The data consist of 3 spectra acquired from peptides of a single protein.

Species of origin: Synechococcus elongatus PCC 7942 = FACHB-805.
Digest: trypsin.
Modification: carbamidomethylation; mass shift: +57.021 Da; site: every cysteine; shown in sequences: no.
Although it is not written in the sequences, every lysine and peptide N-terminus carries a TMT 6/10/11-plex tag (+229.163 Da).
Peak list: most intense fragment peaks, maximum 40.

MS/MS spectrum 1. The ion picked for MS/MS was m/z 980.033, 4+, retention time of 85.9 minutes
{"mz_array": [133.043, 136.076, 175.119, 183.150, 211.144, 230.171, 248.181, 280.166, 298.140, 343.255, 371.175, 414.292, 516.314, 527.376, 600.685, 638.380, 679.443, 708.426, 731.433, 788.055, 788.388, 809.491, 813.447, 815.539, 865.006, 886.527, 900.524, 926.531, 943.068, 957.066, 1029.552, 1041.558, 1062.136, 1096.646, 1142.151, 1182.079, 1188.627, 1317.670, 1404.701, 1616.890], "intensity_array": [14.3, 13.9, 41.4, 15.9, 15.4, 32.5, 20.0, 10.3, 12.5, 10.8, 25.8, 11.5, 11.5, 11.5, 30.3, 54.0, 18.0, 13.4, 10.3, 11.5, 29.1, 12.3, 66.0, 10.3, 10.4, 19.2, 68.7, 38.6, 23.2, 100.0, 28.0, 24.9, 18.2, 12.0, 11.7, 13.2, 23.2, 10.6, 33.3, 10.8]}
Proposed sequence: KLDNAKPCGGAIPLCMVSEFDLPAEIIDR
Match probability: 0.99
Ions assigned:
y1	175.119
y4	516.314
y7	813.447
y8	926.531
y9	1041.558
y10	1188.627
y11	1317.670
y12	1404.701
b3	815.539
b6²⁺	679.443
b10²⁺	865.006
b11²⁺	900.524
b11³⁺	600.685
b12²⁺	957.066
b12³⁺	638.380
b14²⁺	1062.136
b14³⁺	708.426
b15²⁺	1142.151
internal-IP-CO	183.150
internal-IP	211.144
internal-PAE	298.140
internal-PLC	371.175
imm C(cam)	133.043
intact tag	230.171

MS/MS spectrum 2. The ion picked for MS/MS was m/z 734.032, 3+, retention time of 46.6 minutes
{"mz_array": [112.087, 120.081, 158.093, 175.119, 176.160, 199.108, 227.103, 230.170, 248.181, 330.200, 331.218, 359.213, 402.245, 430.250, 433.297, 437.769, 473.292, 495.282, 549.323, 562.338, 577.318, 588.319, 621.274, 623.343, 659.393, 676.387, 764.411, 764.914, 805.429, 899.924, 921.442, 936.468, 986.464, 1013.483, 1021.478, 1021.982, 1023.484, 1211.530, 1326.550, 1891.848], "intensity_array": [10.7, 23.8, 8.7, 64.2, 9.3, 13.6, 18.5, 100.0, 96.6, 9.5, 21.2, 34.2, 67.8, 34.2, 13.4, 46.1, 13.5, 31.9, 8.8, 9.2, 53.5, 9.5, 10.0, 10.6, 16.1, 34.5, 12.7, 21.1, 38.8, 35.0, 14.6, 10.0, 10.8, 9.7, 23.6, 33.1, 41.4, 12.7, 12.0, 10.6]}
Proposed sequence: EAFVEMCDDKDVQR
Match probability: 0.99
Ions assigned:
y1	175.119
y3	402.245
y5²⁺	437.769
y6²⁺	495.282
y13²⁺	921.442
b1	359.213
b2	430.250
b3	577.318
b4	676.387
b5	805.429
b6	936.468
b8	1211.530
b9	1326.550
b11²⁺	899.924
b13²⁺	1013.483
y1-NH3	158.093
a1	331.218
a3	549.323
internal-DK	473.292
internal-DDK	588.319
imm R-NH3	112.087
imm F	120.081
intact tag	230.170

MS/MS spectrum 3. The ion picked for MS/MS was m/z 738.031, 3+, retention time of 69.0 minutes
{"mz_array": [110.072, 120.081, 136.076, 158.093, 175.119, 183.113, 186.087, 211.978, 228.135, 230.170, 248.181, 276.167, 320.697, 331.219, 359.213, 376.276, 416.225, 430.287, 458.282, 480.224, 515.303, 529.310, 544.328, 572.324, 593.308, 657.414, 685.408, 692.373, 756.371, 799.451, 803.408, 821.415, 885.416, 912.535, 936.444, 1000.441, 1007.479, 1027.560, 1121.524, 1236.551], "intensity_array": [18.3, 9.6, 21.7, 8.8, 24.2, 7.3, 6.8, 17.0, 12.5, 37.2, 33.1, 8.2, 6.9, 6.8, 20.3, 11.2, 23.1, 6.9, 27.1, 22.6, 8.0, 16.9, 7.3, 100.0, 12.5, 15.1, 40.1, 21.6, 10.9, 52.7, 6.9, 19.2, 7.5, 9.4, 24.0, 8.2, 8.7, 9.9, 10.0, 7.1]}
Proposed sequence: EVNINLDNADEYIGM[+15.9949]TR
Match probability: 0.99
Ions assigned:
y1	175.119
y2	276.167
y4	480.224
y5	593.308
y6	756.371
y7	885.416
y8	1000.441
b1	359.213
b2	458.282
b3	572.324
b4	685.408
b5	799.451
b6	912.535
b7	1027.560
y1-NH3	158.093
y4-CH4SO	416.225
y5-CH4SO	529.310
y6-CH4SO	692.373
y7-CH4SO	821.415
y8-CH4SO	936.444
y9-CH4SO	1007.479
y10-CH4SO	1121.524
y11-CH4SO	1236.551
a1	331.219
a2	430.287
a3	544.328
a4	657.414
internal-NA	186.087
internal-NI	228.135
imm Y	136.076
intact tag	230.170

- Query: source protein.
  Geranylgeranyl reductase (Synpcc7942_0385, Q31RA2).

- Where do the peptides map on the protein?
  KLDNAKPCGGAIPLCMVSEFDLPAEIIDR (76-104), EVNINLDNADEYIGMTR (118-134), EAFVEMCDDKDVQR (397-410).

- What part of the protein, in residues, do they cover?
  60 of 457 residues; coverage 13%.